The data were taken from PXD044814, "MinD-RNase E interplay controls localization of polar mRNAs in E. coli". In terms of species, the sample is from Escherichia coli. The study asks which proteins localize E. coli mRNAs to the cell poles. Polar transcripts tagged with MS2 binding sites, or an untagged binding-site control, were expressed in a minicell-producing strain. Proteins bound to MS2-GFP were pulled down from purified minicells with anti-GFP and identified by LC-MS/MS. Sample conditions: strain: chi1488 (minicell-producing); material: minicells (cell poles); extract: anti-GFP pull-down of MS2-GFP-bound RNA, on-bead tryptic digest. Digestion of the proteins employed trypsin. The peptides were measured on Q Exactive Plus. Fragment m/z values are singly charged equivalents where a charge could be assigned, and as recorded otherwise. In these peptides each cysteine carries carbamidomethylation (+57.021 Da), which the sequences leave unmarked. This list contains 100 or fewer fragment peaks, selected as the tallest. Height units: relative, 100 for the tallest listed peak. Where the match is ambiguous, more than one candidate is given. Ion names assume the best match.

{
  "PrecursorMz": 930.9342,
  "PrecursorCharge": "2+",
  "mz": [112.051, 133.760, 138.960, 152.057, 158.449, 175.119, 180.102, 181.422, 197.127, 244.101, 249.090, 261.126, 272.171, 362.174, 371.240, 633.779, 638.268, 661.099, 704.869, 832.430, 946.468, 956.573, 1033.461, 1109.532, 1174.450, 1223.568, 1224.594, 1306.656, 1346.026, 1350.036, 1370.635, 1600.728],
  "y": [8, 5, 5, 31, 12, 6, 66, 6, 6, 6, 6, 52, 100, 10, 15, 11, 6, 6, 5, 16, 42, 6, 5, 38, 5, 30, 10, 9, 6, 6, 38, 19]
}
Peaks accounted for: 175.12 (y1 +R); 272.17 (y2 +P); 371.24 (y3 +V); 832.43 (y7); 946.47 (y8 +N); 1109.53 (y9 +Y); 1223.57 (y10 +N); 1370.64 (y11 +F); 1600.73 (y13 +TE); 261.13 (b2 +LM[Oxidation]); 362.17 (b3 +T); 1306.66 (y11-CH4SO); 197.13 (b2-CH4SO); 249.09 (int(M[Oxidation]T))
Sequence: LM[Oxidation]TEFNYNSVM[Oxidation]QVPR
ID confidence: secure
Lower-ranked matches: none found
Formula: C80H125N21O26S2
Precursor error: -0.4 ppm
Intensity explained: 65%
Bond coverage: 10 of 14
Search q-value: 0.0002
Species: Escherichia coli